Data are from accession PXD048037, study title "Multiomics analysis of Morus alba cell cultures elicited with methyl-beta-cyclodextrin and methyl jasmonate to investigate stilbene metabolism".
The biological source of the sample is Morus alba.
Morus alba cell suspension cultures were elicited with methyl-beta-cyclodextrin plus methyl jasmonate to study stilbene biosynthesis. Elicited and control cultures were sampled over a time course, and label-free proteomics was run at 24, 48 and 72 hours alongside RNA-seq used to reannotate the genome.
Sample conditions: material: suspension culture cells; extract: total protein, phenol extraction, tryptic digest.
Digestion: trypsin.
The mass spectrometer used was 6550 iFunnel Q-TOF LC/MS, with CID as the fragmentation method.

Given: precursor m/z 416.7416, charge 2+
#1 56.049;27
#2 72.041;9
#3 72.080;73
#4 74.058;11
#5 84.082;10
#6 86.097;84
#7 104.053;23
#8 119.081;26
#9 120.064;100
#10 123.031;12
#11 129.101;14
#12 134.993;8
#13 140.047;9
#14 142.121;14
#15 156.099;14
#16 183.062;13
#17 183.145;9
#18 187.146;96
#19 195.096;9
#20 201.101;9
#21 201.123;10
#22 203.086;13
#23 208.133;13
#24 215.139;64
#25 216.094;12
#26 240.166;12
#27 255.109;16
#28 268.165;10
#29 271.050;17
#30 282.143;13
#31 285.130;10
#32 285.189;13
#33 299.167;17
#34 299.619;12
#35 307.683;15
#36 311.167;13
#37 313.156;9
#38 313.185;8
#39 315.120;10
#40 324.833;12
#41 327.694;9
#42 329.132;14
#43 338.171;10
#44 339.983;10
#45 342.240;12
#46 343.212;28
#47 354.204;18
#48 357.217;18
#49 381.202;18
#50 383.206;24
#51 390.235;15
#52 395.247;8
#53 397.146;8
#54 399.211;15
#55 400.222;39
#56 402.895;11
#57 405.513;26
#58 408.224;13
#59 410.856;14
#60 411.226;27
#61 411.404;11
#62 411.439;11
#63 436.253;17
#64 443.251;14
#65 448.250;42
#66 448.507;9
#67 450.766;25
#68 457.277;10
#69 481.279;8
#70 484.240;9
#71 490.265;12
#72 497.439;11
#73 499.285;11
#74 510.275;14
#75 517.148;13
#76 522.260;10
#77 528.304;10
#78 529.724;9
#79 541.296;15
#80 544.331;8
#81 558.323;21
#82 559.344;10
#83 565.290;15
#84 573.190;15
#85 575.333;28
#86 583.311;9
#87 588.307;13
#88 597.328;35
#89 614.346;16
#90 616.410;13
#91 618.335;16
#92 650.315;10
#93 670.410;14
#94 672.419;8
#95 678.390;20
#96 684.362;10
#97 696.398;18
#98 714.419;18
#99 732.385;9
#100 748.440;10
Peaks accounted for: [(120.064, "y1"), (187.146, "a2"), (86.097, "immonium L/I"), (72.080, "immonium V"), (215.139, "b2"), (400.222, "int. EVK(carb)"), (597.328, "b5-NH3"), (696.398, "b6-NH3"), (357.217, "b6++"), (299.167, "b5-NH3++"), (614.346, "b5"), (618.335, "y5"), (390.235, "y3"), (307.683, "b5++"), (443.251, "b4"), (408.224, "precursor-NH3++"), (499.285, "int. EVK(carb)V"), (201.123, "y2-H2O")]
Matches: {"TIEVK(carb)VT": "likely"}
Observed mass: 831.469 Da